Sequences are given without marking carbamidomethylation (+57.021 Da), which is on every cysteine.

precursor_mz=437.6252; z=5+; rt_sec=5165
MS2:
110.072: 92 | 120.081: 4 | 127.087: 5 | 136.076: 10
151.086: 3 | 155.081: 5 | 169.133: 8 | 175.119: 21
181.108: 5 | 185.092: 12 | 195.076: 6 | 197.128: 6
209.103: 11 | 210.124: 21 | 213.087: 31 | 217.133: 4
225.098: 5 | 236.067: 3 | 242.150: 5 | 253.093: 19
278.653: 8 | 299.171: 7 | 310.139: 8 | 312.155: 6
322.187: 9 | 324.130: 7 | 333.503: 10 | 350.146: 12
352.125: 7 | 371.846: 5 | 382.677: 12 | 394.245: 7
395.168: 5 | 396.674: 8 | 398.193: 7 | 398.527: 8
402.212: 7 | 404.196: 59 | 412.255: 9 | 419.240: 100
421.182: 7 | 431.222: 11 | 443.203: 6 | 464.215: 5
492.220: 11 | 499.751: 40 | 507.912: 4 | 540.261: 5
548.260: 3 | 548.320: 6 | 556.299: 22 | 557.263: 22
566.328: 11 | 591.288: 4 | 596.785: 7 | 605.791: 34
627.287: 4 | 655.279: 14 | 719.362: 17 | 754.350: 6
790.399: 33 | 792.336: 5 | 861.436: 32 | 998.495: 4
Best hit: QLGLPGPPDVPDHAAYHPFR - 99%
PTMs: none; Molecular formula: C101H146N28O27; Calculated monoisotopic mass: 2183.0912 Da; Protein: Inter-alpha-trypsin inhibitor heavy chain H4 (ITIH4, Q14624); Residues: 669-688; Measured neutral mass: 2183.090 Da; Order not fixed by the main ion series: Q1-L2, P5-G6, P8-V10
Peak assignments: immonium H at 110.072; immonium F at 120.081; int. PG-CO at 127.087; immonium Y at 136.076; int. PG at 155.081; int. VP-CO at 169.133; y1 at 175.119; int. HA-CO at 181.108; int. PD-CO at 185.092; int. VP at 197.128; int. HA at 209.103; y3²⁺ at 210.124; int. PD at 213.087; int. DH-CO at 225.098; b2 at 242.150; int. DH at 253.093; y4²⁺ at 278.653; b3 at 299.171; int. PPD at 310.139; int. PDV at 312.155; y2 at 322.187; int. DHA at 324.130; y8³⁺ at 333.503; int. PDH at 350.146; y9³⁺ at 371.846; b4-H2O at 394.245; int. DHAA at 395.168; y3-NH3 at 402.212; y10³⁺ at 404.196; b4 at 412.255; y3 at 419.240; int. PDHA at 421.182; y7²⁺ at 431.222; int. HAAY at 443.203; int. PGPPD at 464.215; int. PDHAA at 492.220; y8²⁺ at 499.751; y13³⁺ at 507.912; y14³⁺ at 540.261; y9-H2O²⁺ at 548.260; b6-H2O at 548.320; y4 at 556.299; y9²⁺ at 557.263; b6 at 566.328; y10-H2O²⁺ at 596.785; y10²⁺ at 605.791; int. PDHAAY at 655.279; y5 at 719.362; y6 at 790.399; y7 at 861.436; y8 at 998.495

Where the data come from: The biological source of the sample is Homo sapiens. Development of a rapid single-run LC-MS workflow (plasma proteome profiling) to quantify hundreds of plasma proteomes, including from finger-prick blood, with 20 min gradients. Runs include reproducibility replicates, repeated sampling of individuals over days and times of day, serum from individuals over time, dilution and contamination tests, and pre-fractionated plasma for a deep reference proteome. Experimental condition: extract: depleted plasma, basic reversed-phase peptide fraction; fraction: 3. Digestion protease: trypsin. Method used for fragmentation: HCD.